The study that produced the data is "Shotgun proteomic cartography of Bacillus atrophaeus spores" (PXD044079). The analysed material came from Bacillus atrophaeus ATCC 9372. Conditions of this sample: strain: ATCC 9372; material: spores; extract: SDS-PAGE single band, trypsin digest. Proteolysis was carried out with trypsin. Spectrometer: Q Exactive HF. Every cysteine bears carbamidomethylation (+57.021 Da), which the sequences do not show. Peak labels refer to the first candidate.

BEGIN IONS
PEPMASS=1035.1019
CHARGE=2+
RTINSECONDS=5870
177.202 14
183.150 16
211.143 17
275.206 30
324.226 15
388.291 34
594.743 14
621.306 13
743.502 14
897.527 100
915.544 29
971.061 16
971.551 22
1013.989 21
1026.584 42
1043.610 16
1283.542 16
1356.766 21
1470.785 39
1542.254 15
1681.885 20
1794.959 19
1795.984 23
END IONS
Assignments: y2 (275.206), y3 (388.291), y6 (743.502), y8 (915.544), y9 (1043.610), y12 (1356.766), y16^2 (897.527), y17^2 (971.061), b9 (1026.584), b15 (1681.885), PL-CO internal (183.150), PL internal (211.143), PLL internal (324.226)
Proposed peptide: KFPLLNAEIQGDELIIKK (90%)
Modified residues: none | Elemental formula: C96H161N23O27 | Precursor error: -1.9 ppm | Intensity explained: 65% | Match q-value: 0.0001 | Residues whose order the peaks leave open: P3-N6, A7-I9, G11-D12, E13-I15